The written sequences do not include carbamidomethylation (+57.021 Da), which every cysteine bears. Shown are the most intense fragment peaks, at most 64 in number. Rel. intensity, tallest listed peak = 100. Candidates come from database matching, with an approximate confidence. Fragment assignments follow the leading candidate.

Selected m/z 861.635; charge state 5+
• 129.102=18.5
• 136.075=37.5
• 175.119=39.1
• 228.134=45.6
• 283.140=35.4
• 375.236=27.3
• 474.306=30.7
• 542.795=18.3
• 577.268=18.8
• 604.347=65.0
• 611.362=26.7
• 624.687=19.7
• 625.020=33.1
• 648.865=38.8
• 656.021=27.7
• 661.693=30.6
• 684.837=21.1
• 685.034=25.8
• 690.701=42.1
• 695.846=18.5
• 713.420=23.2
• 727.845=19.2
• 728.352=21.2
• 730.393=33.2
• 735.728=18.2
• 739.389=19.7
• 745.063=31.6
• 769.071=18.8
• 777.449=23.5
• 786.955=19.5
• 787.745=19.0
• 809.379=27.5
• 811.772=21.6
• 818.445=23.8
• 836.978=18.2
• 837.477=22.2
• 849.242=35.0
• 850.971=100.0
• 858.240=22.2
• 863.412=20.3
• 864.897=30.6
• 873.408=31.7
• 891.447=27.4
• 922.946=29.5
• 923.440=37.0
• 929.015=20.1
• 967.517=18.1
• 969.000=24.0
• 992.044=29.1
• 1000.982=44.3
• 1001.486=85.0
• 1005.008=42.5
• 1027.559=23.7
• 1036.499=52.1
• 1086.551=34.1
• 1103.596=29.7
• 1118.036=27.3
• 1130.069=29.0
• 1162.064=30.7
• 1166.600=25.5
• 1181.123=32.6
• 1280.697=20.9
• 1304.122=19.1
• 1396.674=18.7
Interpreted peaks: {"136.075": "imm(Y)", "175.119": "y1+", "228.134": "int(VQ)", "283.140": "int(PGQ)", "375.236": "y3+", "474.306": "y4+", "542.795": "b9++", "611.362": "y5+", "648.865": "b11++", "661.693": "b17+++", "690.701": "b18+++", "695.846": "y12-CH4SO++", "727.845": "y12++", "728.352": "y12++ M+1", "745.063": "b19+++", "777.449": "b13-H2O++", "787.745": "b21+++", "809.379": "y13++", "850.971": "b14++", "858.240": "p-NH3^5", "864.897": "y14-NH3++", "873.408": "y14++", "922.946": "y15++", "923.440": "y15++ M+1", "992.044": "b17++", "1000.982": "y17++", "1001.486": "y17++ M+1", "1036.499": "y18++", "1118.036": "y19++", "1166.600": "y10-CH4SO+", "1181.123": "b21++"}
Match: VIDRLSRDELVKFEPGQSYAGVVQYSHSQM(+15.99)QEHVSLR (confidence 90%)
Formula: C187H295N55O60S | Bond coverage: 16 of 36 | From protein: Collagen alpha-1(VI) chain (COL6A1, P12109) | Position in protein: 641-677 | Taxon: Homo sapiens | Precursor neutral mass: 4303.139 Da | Order not shown by the fragments: V1-E9, L10-V11, K12-E14, P15-Q17, S26-E32, S35-L36

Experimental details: Biological source: Homo sapiens. Recorded for this sample: clinical group: histologically normal; time: fetal; material: ovary; extract: basic reversed-phase peptide fractionation; method: basic reversed-phase fractionation, LTQ Orbitrap Elite; fraction: 13. Proteins were proteolysed with trypsin. Tandem mass spectra were obtained by HCD.